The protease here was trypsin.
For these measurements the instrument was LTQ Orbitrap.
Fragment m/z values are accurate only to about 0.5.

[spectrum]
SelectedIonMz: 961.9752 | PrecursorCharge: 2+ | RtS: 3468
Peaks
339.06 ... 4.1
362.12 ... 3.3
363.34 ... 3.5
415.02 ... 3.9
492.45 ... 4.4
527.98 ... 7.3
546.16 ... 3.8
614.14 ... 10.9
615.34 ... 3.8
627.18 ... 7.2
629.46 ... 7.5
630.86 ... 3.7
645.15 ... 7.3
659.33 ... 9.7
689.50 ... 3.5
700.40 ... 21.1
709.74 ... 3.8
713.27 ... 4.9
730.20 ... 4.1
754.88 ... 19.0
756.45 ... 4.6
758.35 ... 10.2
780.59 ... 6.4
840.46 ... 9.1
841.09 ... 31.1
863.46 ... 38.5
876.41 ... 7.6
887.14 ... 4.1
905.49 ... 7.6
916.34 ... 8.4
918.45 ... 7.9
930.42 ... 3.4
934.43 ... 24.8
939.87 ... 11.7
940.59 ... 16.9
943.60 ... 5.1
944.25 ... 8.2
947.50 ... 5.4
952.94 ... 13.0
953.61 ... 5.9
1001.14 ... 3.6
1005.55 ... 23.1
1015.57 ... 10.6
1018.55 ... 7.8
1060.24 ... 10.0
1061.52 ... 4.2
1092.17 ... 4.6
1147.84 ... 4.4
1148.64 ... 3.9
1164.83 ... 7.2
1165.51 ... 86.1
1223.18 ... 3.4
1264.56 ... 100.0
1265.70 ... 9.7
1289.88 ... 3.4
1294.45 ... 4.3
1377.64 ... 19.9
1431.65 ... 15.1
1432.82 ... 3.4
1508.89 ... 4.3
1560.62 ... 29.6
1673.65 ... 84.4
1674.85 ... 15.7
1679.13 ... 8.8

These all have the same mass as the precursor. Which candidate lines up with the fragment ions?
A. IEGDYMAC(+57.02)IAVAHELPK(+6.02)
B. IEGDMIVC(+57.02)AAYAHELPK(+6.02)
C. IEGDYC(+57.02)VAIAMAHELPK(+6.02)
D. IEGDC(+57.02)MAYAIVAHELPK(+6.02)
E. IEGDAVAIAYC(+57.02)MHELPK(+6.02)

Candidate B: IEGDMIVC(+57.02)AAYAHELPK(+6.02).

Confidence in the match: 0.99
Peaks accounted for: 363.34 (y3 +LPK(+6.02)), 492.45 (y4 +E), 629.46 (y5 +H), 700.40 (y6 +A), 863.46 (y7 +Y), 934.43 (y8 +A), 1005.55 (y9 +A), 1165.51 (y10 +C(+57.02)), 1264.56 (y11 +V), 1377.64 (y12 +I), 689.50 (y12++), 754.88 (y13++ +M), 841.09 (y15++ +GD), 905.49 (y16++ +E), 415.02 (b4), 546.16 (b5 +M), 659.33 (b6 +I), 758.35 (b7 +V), 918.45 (b8 +C(+57.02)), 1294.45 (b12), 1431.65 (b13 +H), 1560.62 (b14 +E), 1673.65 (b15 +L), 952.94 (precursor-H2O++), 1265.70 (y11 13C), 1432.82 (b13 13C), 1674.85 (b15 13C)